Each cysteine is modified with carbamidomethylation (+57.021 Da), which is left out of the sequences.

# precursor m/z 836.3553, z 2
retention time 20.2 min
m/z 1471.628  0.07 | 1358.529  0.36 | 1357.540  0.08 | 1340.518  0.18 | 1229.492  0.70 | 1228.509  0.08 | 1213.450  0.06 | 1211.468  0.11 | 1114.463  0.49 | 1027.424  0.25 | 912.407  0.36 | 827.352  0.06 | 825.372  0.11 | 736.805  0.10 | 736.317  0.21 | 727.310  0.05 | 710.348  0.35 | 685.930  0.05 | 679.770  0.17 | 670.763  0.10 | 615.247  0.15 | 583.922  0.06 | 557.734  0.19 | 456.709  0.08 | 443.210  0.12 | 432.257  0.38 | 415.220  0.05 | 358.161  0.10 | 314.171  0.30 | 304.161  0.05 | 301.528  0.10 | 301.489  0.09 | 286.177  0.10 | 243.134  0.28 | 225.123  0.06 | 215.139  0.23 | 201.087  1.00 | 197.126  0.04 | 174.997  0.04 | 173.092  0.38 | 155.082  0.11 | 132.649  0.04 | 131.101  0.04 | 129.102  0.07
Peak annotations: 432.257 y3 +REK; 710.348 y5 +YD; 825.372 y6 +D; 912.407 y7 +S; 456.709 y7++; 1027.424 y8 +D; 1114.463 y9 +S; 557.734 y9++; 1229.492 y10 +N[+0.9840]; 615.247 y10++; 1358.529 y11 +E; 679.770 y11++; 1471.628 y12 +I; 736.317 y12++; 201.087 b2 +AE; 314.171 b3 +I; 443.210 b4 +E; 129.102 y1-H2O; 1211.468 y10-H2O; 1340.518 y11-H2O; 670.763 y11-H2O++; 727.310 y12-H2O++; 173.092 a2; 286.177 a3; 415.220 a4; 827.352 prec-H2O++; 215.139 internal EI-CO; 225.123 internal EI-H2O; 243.134 internal EI; 358.161 internal IEN[+0.9840]
Leading candidate: AEIEN[+0.9840]SDSDYDREK (99%)
Calculated monoisotopic mass: 1670.6908 Da
Precursor error: +3.2 ppm
Bonds covered: 9 of 13
Protein match: Chaperonin GroEL (groL, A0ABY6I7C9)
Protein's organism: Streptomyces peucetius
Order not fixed by the main ion series: A1-E2, Y10-D11, R12-K14

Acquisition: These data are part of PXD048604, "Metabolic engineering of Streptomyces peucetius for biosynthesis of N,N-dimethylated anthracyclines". organism=Streptomyces peucetius subsp. caesius. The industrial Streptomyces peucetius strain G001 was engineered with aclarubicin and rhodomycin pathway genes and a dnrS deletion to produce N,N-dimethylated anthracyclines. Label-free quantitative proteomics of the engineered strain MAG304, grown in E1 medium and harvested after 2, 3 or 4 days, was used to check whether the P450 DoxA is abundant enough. The protein sample was treated with trypsin for digestion. The peptide ions were fragmented by HCD; the mass spectrometer was Q Exactive HF.